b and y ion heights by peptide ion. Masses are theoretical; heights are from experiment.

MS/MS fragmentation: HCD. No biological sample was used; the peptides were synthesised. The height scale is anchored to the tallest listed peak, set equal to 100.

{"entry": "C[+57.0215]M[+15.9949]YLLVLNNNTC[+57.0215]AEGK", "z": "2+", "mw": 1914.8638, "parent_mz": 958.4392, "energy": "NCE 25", "msms": [[147.113,1,"y1"],[204.134,18,"y2"],[308.073,24,"b2"],[333.177,8,"y3"],[404.214,8,"y4"],[471.137,35,"b3"],[564.245,9,"y5"],[584.221,56,"b4"],[665.292,7,"y6"],[697.305,48,"b5"],[779.335,10,"y7"],[796.373,46,"b6"],[804.906,1,"y14²⁺"],[893.378,22,"y8"],[909.457,18,"b7"],[1007.421,64,"y9"],[1023.500,6,"b8"],[1120.505,100,"y10"],[1137.543,1,"b9"],[1219.574,64,"y11"],[1251.586,1,"b10"],[1332.658,39,"y12"],[1445.742,11,"y13"],[1608.805,8,"y14"],[1712.744,1,"b14"]]}

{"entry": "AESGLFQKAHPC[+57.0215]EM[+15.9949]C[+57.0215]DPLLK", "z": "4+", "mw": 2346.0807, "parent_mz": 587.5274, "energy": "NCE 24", "msms": [[147.113,4,"y1"],[201.087,31,"b2"],[235.670,1,"y4²⁺"],[260.197,3,"y2"],[288.119,2,"b3"],[293.184,1,"y5²⁺"],[345.140,1,"b4"],[373.199,1,"y6²⁺"],[373.281,1,"y3"],[446.717,1,"y7²⁺"],[458.225,1,"b5"],[470.334,21,"y4"],[485.894,1,"b13³⁺"],[534.906,2,"b14³⁺"],[535.275,3,"b10²⁺"],[581.606,1,"y14³⁺"],[585.361,2,"y5"],[626.592,1,"b16³⁺"],[630.628,2,"y15³⁺"],[639.780,18,"y10²⁺"],[658.943,1,"b17³⁺"],[663.817,1,"b12²⁺"],[668.323,1,"y16³⁺"],[687.330,6,"y17³⁺"],[708.309,1,"y11²⁺"],[716.341,100,"y18³⁺"],[728.338,2,"b13²⁺"],[743.828,1,"y12²⁺"],[745.391,2,"y6"],[759.355,16,"y19³⁺"],[801.856,2,"b14²⁺"],[807.875,2,"y13²⁺"],[871.905,1,"y14²⁺"],[892.427,1,"y7"],[932.484,1,"b9"],[939.384,1,"b16²⁺"],[945.439,2,"y15²⁺"],[1001.981,1,"y16²⁺"],[1021.469,1,"y8"],[1044.453,1,"b18²⁺"]]}

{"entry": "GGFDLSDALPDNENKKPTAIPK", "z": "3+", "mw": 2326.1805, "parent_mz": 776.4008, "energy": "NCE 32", "msms": [[147.113,11,"y1"],[244.166,100,"y2"],[262.119,7,"b3"],[357.250,9,"y3"],[377.146,40,"b4"],[490.230,8,"b5"],[577.262,4,"b6"],[620.356,11,"y11²⁺"],[626.387,17,"y6"],[677.870,5,"y12²⁺"],[726.396,98,"y13²⁺"],[754.482,7,"y7"],[763.326,4,"b8"],[782.938,19,"y14²⁺"],[818.457,20,"y15²⁺"],[875.970,15,"y16²⁺"],[882.577,2,"y8"],[919.486,37,"y17²⁺"],[976.028,18,"y18²⁺"],[1125.663,2,"y10"],[1239.706,5,"y11"],[1354.733,3,"y12"],[1451.785,30,"y13"]]}

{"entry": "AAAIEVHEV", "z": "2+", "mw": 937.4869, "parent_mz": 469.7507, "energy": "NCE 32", "msms": [[118.086,7,"y1"],[143.081,99,"b2"],[214.119,47,"b3"],[247.129,2,"y2"],[327.203,2,"b4"],[363.195,10,"y6²⁺"],[384.188,100,"y3"],[483.256,34,"y4"],[612.299,73,"y5"],[725.383,36,"y6"],[796.420,42,"y7"],[867.457,7,"y8"]]}

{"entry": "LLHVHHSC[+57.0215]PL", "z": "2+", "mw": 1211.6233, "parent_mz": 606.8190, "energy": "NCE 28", "msms": [[227.175,3,"b2"],[229.155,100,"y2"],[364.234,27,"b3"],[389.185,17,"y3"],[412.730,3,"b7²⁺"],[463.303,7,"b4"],[476.217,3,"y4"],[492.745,23,"b8²⁺"],[493.735,57,"y8²⁺"],[541.272,6,"b9²⁺"],[550.277,15,"y9²⁺"],[600.362,10,"b5"],[613.276,12,"y5"],[737.421,11,"b6"],[750.335,19,"y6"],[824.453,11,"b7"],[849.404,19,"y7"],[984.483,45,"b8"],[986.463,16,"y8"],[1099.547,2,"y9"]]}

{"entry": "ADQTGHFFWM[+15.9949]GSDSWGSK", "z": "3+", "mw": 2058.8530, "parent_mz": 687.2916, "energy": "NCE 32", "msms": [[147.113,15,"y1"],[187.071,36,"b2"],[234.145,13,"y2"],[291.166,31,"y3"],[315.130,7,"b3"],[379.167,5,"b7²⁺"],[416.178,3,"b4"],[477.246,12,"y4"],[485.700,3,"y9²⁺"],[545.741,5,"b9²⁺"],[564.278,28,"y5"],[578.740,5,"y10²⁺"],[610.258,10,"b6"],[619.258,6,"b10²⁺"],[679.305,18,"y6"],[757.326,15,"b7"],[766.337,14,"y7"],[794.338,4,"y13²⁺"],[822.849,3,"y14²⁺"],[823.358,100,"y8"],[873.372,9,"y15²⁺"],[904.395,27,"b8"],[970.393,25,"y9"],[994.915,2,"y17²⁺"],[1156.473,9,"y10"],[1303.541,5,"y11"],[1450.610,4,"y12"]]}